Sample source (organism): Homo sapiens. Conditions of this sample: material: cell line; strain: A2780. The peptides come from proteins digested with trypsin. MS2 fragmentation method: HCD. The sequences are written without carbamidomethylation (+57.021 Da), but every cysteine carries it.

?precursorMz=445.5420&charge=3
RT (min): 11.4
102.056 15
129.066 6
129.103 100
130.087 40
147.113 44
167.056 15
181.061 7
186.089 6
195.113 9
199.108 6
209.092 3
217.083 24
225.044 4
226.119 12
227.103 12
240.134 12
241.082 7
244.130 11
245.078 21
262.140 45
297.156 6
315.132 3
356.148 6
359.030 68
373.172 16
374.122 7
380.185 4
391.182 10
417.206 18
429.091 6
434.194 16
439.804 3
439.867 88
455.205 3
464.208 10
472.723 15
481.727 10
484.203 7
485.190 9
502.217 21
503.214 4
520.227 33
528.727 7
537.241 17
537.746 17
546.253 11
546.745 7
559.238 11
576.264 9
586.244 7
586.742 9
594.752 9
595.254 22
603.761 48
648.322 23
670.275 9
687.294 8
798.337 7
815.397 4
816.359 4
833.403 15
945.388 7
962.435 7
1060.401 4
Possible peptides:
* KDEEGQKEEDK	0.99
Formula: C53H87N15O25
Calculated monoisotopic mass: 1333.5998 Da
Precursor mass error: +3.3 ppm
Explained intensity: 78%
Bonds covered: 10 of 10
Observed mass: 1333.604 Da
Fragment assignments: 102.06 [Imm-E], 129.10 [y1-H2O], 130.09 [y1-NH3], 147.11 [y1], 186.09 [internal GQ], 217.08 [internal DE-CO], 226.12 [b2-H2O], 227.10 [b2-NH3], 244.13 [b2], 245.08 [internal DE], 262.14 [y2], 315.13 [internal EGQ], 356.15 [b3-NH3], 373.17 [b3], 374.12 [internal DEE], 380.19 [y6-NH3 2+], 391.18 [y3], 417.21 [y7 2+], 439.87 [prec-NH3 3+], 464.21 [b8-NH3 2+], 472.72 [b8 2+], 481.73 [y8 2+], 484.20 [b4-H2O], 485.19 [b4-NH3], 502.22 [b4], 520.23 [y4], 528.73 [b9-NH3 2+], 537.24 [b9 2+], 537.75 [b9 2+ iso1], 546.25 [y9 2+], 559.24 [b5], 586.24 [b10-NH3 2+], 586.74 [b10-NH3 2+ iso1], 594.75 [b10 2+], 595.25 [y10-NH3 2+], 603.76 [y10 2+], 648.32 [y5], 670.28 [b6-NH3], 687.29 [b6], 815.40 [b7], 833.40 [y7]